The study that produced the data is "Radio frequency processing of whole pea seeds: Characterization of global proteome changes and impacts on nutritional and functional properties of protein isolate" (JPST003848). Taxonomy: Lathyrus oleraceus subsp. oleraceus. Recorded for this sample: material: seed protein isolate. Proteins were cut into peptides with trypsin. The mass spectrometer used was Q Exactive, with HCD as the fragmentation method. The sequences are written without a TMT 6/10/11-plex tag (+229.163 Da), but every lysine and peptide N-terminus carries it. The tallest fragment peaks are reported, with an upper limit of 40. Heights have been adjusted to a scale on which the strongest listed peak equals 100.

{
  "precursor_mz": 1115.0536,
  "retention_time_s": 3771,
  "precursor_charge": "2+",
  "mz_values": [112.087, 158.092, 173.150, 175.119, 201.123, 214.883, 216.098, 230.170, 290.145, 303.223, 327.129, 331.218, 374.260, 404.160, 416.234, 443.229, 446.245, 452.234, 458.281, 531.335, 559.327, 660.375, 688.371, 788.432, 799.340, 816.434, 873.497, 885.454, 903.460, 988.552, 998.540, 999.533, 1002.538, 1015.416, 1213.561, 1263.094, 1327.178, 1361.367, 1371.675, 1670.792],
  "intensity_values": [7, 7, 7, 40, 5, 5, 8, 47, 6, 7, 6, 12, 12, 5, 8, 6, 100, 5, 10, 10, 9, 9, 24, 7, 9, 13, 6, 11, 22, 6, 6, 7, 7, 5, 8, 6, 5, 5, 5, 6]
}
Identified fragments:
175.119 → y1 +R
290.145 → y2 +D
799.340 → y6
1015.416 → y8 +SE
1213.561 → y10 +VV
331.218 → b1 +T
446.245 → b2 +D
559.327 → b3 +I
688.371 → b4 +E
816.434 → b5 +Q
903.460 → b6 +S
158.092 → y1-NH3
404.160 → y3-NH3
885.454 → b6-H2O
998.540 → b7-H2O
303.223 → a1
531.335 → a3
660.375 → a4
788.432 → a5
201.123 → int SI
216.098 → int QS
112.087 → immonium R-NH3
230.170 → tag ion
Peptide candidates:
1. TDIEQSIVVSEYSQMDR - confident, 99%
Chemical formula: C91[13C]4H154N23[15N]O35S
Error: +4.2 ppm
Share of listed intensity explained: 77%
Source protein: T-complex protein 1 subunit delta (KIW84_070236, A0A9D4VFP7)
Species: Pisum sativum
Neutral mass: 2228.093 Da
Residues the ladder does not order: S10-E11, Y12-M15